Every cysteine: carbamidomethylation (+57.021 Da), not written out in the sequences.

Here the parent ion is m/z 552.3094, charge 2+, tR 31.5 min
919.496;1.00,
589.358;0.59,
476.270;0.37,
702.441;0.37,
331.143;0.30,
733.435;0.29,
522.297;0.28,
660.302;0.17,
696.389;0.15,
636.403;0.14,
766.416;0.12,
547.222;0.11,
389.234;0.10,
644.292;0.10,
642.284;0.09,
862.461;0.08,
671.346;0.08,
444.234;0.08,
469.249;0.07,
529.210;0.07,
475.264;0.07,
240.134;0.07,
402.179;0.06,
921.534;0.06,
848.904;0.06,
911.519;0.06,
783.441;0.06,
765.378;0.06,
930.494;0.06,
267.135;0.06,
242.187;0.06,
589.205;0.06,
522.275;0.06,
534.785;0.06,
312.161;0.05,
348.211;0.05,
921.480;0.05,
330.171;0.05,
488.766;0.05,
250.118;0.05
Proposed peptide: ALGCILSELK (99%)
Modified residues: only the fixed ones
Precursor mass error: -1.3 ppm
Matched intensity: 51%
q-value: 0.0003
Protein match: SWI/SNF-related matrix-associated actin-dependent regulator of chromatin subfamily A containing DEAD/H box 1 (Smarcad1, Q04692)
Residues: 853-862
Protein's organism: Mus musculus
Fragment ions: [(242.187, "y2-H2O"), (331.143, "internal LGC"), (389.234, "y3"), (402.179, "b4"), (476.270, "y4"), (589.358, "y5"), (702.441, "y6"), (862.461, "y7"), (919.496, "y8")]

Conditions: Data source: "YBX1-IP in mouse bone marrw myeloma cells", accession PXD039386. The sample derives from Mus musculus. Digestion protease: trypsin. Fragmentation by CID; spectra measured on Q Exactive HF.